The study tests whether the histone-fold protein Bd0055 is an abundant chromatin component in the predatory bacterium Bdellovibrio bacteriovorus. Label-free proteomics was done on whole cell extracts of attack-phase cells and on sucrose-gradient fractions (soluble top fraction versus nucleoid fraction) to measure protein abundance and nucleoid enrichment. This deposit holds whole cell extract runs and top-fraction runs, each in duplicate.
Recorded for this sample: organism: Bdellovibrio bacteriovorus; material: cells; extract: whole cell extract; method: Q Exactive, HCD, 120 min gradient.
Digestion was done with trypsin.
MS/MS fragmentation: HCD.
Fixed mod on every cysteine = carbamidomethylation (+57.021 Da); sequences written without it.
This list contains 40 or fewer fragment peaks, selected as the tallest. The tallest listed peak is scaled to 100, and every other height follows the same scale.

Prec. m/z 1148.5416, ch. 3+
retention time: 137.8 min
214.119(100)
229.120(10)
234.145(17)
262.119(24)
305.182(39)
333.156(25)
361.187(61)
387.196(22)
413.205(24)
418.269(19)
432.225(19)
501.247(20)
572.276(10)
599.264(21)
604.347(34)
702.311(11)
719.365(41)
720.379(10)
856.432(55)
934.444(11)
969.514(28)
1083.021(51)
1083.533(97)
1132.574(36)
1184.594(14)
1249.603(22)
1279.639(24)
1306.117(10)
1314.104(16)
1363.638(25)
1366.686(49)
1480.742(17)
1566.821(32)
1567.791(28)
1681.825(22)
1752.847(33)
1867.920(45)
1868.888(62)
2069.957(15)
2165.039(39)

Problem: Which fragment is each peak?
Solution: {"y2": 234.145, "y3": 305.182, "y4": 418.269, "y5": 604.347, "y6": 719.365, "y7": 856.432, "y8": 969.514, "y9": 1132.574, "y10": 1279.639, "y11": 1366.686, "y13": 1566.821, "y14": 1681.825, "y15": 1752.847, "y16": 1867.920, "y16^2": 934.444, "y19": 2165.039, "y19^2": 1083.021, "b2": 214.119, "b3": 361.187, "b4": 432.225, "b5-18": 501.247, "b6-18": 572.276, "b7-17": 702.311, "EV internal": 229.120, "NF internal": 262.119, "NFA internal": 333.156, "PSID internal": 413.205, "PSIDAD internal": 599.264}

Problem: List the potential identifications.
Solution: VNFASAEVEMSNPSIDADSLSFYLHDWIASK, probability 99%

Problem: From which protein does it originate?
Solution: Two-component response regulator (Bd2402, Q6MKI8, Bdellovibrio bacteriovorus), residues 280 to 310.